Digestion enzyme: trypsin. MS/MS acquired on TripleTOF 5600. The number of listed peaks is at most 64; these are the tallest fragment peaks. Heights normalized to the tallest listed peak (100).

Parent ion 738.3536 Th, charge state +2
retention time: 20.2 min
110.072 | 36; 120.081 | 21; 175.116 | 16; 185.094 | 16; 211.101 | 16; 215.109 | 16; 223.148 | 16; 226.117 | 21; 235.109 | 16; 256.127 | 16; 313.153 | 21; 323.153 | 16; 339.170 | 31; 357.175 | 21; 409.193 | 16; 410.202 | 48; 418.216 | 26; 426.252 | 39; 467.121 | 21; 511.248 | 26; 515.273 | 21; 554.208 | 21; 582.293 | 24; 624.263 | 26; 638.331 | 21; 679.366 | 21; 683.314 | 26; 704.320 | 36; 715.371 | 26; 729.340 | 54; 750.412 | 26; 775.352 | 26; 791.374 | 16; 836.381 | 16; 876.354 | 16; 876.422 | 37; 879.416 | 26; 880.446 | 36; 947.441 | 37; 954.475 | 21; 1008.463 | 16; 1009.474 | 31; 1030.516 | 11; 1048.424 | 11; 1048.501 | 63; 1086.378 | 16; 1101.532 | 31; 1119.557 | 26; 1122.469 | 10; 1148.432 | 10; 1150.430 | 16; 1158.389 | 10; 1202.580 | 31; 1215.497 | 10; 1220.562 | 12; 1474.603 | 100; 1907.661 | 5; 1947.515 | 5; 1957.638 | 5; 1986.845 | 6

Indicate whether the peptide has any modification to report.
Yes, the peptide has acetylation on the N-terminus.

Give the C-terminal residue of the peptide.
Residue: arginine (R).

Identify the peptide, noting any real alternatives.
[Acetyl]-AAATATATAAEEEAR - 0.99

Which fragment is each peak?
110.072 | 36 [?]; 120.081 | 21 [?]; 175.116 | 16 [y1]; 185.094 | 16 [b2]; 211.101 | 16 [?]; 215.109 | 16 [?]; 223.148 | 16 [?]; 226.117 | 21 [?]; 235.109 | 16 [?]; 256.127 | 16 [b3]; 313.153 | 21 [?]; 323.153 | 16 [?]; 339.170 | 31 [b4-H2O]; 357.175 | 21 [b4]; 409.193 | 16 [?]; 410.202 | 48 [b5-H2O]; 418.216 | 26 [?]; 426.252 | 39 [?]; 467.121 | 21 [?]; 511.248 | 26 [b6-H2O]; 515.273 | 21 [?]; 554.208 | 21 [?]; 582.293 | 24 [b7-H2O]; 624.263 | 26 [?]; 638.331 | 21 [?]; 679.366 | 21 [?]; 683.314 | 26 [?]; 704.320 | 36 [y6]; 715.371 | 26 [?]; 729.340 | 54 [precursor-H2O 2+]; 750.412 | 26 [?]; 775.352 | 26 [y7]; 791.374 | 16 [?]; 836.381 | 16 [?]; 876.354 | 16 [?]; 876.422 | 37 [y8]; 879.416 | 26 [?]; 880.446 | 36 [?]; 947.441 | 37 [y9]; 954.475 | 21 [?]; 1008.463 | 16 [?]; 1009.474 | 31 [?]; 1030.516 | 11 [?]; 1048.424 | 11 [?]; 1048.501 | 63 [y10]; 1086.378 | 16 [?]; 1101.532 | 31 [y11-H2O]; 1119.557 | 26 [?]; 1122.469 | 10 [?]; 1148.432 | 10 [?]; 1150.430 | 16 [?]; 1158.389 | 10 [?]; 1202.580 | 31 [y12-H2O]; 1215.497 | 10 [?]; 1220.562 | 12 [y12]; 1474.603 | 100 [?]; 1907.661 | 5 [?]; 1947.515 | 5 [?]; 1957.638 | 5 [?]; 1986.845 | 6 [?]

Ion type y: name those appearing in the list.
y1, y6, y7, y8, y9, y10 and y12.

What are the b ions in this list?
b2, b3 and b4.

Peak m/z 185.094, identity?
The ion at m/z 185.094 is b2, corresponding to the first 2 residues (AA), charge 1+.

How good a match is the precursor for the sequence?
By calculation the m/z is 738.3523, which means an error of +1.8 ppm.